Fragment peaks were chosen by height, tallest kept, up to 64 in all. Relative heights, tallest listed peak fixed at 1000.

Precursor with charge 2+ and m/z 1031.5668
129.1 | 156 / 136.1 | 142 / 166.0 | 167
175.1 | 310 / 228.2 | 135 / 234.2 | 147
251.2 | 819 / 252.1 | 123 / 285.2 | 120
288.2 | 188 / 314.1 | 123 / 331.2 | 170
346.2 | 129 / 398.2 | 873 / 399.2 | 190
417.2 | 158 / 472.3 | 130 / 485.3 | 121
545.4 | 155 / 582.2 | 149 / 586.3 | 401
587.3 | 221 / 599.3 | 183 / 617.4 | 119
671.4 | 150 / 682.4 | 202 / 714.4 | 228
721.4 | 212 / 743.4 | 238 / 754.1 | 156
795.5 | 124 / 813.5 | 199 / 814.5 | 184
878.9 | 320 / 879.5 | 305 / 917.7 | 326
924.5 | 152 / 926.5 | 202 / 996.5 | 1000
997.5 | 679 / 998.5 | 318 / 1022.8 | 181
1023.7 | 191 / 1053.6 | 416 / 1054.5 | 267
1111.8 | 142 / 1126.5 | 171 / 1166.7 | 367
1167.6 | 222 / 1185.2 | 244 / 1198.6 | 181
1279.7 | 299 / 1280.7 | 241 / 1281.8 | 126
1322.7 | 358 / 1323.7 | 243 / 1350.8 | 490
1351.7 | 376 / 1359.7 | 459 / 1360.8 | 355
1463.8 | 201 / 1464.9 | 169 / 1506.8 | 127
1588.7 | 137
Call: LDAGNQLALIEELHKEIR
ID confidence: 99%
Modified residues: none
Theoretical neutral mass: 2061.1219 Da
Mass error: -1.4 ppm
Backbone bonds with an ion: 13 of 17
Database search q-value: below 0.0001
From protein: Stalled ribosome sensor GCN1 (GCN1, Q92616)
Protein's organism: Homo sapiens
Precursor neutral mass: 2061.119 Da
Order not shown by the fragments: L1-D2, A3-Q6
Fragment assignments: y(1) +R at 175.1; y(2) +I at 288.2; y(3) +E at 417.2; y(4) +K at 545.4; y(5) +H at 682.4; y(6) +L at 795.5; y(7) +E at 924.5; y(8) +E at 1053.6; y(9) +I at 1166.7; y(10) +L at 1279.7; y(11) +A at 1350.8; y(12) +L at 1463.8; y(16)++ at 917.7; b(6) at 599.3; b(6)-NH3 at 582.2; prec-H2O++ at 1022.8; y(8) isotope at 1054.5; y(9) isotope at 1167.6; y(10) isotope at 1280.7; y(11) isotope at 1351.7; y(12) isotope at 1464.9

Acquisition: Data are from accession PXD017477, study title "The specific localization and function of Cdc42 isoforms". Organism(s): Homo sapiens. GFP-Trap pull-down from transfected HEK cell lysates, on-bead trypsin/LysC digestion, C18 StageTip desalting; nanoLC C18 50 cm, 100 min gradient, Orbitrap Fusion with HCD and ion-trap MS/MS; Sequest HT/Proteome Discoverer search results (.msf). Conditions of this sample: strain: HEK; material: cell lysate; extract: GFP-Trap immunoprecipitation, on-bead trypsin/LysC digest; time: 2 days after transfection. Digestion enzyme: trypsin. MS2 spectra: HCD, acquired on Orbitrap Fusion. MS2 resolution: low (0.5 m/z tolerance).